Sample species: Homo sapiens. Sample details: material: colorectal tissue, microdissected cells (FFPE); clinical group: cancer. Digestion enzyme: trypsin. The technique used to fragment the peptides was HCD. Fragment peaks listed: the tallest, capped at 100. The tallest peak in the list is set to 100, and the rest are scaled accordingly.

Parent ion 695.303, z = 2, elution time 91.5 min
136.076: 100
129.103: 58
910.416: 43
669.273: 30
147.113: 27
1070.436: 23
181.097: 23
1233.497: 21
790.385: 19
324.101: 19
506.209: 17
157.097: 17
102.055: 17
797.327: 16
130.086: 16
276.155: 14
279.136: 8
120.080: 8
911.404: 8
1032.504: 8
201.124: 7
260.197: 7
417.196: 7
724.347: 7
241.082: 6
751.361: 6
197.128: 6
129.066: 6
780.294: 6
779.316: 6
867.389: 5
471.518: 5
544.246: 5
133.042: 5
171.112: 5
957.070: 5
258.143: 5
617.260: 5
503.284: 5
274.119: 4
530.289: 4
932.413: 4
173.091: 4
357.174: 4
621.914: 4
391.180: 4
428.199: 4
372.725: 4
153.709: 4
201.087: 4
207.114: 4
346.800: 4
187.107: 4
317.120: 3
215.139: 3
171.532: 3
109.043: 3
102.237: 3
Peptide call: not identified
Observed mass: 1388.591 Da